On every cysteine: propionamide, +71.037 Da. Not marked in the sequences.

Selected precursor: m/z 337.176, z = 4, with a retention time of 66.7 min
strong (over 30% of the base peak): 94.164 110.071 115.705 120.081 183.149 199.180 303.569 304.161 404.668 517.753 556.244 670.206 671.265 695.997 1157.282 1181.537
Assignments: 304.161: y_2, 556.244: y_4, 671.265: y_5, 404.668: y_6++, 517.753: y_8++, 110.071: immonium H
Best match: TPILLHDHDER
Certainty: 99%
Lower-ranked matches: none
Modifications: none
Monoisotopic mass: 1344.6786 Da
Protein: N-acyl-aliphatic-L-amino acid amidohydrolase (ACY1, F1MR63)
Location: 385-395
Species: Bos taurus
Measured neutral mass: 1344.675 Da
Order not fixed by the main ion series: T1-I3, H8-D9, E10-R11

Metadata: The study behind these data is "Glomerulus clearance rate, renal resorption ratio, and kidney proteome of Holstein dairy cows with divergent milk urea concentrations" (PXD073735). The biological source of the sample is Bos taurus. Proteins were cut into peptides with trypsin. Note that the instrument was Q Exactive HF.